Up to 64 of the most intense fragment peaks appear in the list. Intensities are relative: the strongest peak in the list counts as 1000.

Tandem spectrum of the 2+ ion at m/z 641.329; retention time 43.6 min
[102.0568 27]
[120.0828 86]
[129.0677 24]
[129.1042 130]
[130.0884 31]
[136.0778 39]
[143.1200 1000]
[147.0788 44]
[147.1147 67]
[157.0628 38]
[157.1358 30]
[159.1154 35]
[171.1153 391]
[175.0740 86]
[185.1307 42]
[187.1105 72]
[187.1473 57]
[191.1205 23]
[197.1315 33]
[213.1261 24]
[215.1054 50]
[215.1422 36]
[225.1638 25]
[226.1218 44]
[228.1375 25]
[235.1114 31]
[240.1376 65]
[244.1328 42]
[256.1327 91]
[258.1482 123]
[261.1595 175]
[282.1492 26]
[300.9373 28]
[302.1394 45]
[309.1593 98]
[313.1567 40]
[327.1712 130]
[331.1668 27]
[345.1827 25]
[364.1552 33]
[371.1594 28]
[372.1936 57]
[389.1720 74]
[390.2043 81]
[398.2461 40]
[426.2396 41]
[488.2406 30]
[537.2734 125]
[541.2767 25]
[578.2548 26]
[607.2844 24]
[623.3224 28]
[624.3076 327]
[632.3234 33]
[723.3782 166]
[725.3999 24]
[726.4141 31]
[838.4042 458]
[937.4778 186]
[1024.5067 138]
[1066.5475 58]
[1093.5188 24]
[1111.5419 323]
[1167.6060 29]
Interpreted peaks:
y(1)	147.1147
y(2)	261.1595
y(3)	390.2043
y(4)	537.2734
y(5)	624.3076
y(6)	723.3782
y(7)	838.4042
y(8)	937.4778
y(9)	1024.5067
y(10)	1111.5419
b(2)	171.1153
b(3)	258.1482
b(4)	345.1827
y(1)-H2O	129.1042
y(1)-NH3	130.0884
y(2)-NH3	244.1328
y(3)-H2O	372.1936
y(5)-NH3	607.2844
b(3)-H2O	240.1376
b(4)-H2O	327.1712
b(5)-H2O	426.2396
a(2)	143.1200
parent-H2O(2+)	632.3234
int SS-CO	147.0788
int SS-H2O	157.0628
int SV-CO	159.1154
int SS	175.0740
int SV	187.1105
int VD	215.1054
int SF	235.1114
int SVD	302.1394
int SFE	364.1552
int SSVD	389.1720
immonium E	102.0568
immonium F	120.0828
Candidate: GISSVDVSFENK
How sure: 0.99
Monoisotopic mass: 1280.6248 Da | Cleavages seen: 10 of 11 | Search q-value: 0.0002 | Observed mass: 1280.643 Da | Order not shown by the fragments: G1-I2

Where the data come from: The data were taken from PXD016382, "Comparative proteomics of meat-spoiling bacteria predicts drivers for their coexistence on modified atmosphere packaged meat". Recorded for this sample: material: bacterial cells; medium: meat simulation medium; time: exponential growth phase. The proteins had been digested by trypsin. Acquired on Q Exactive HF-X with HCD.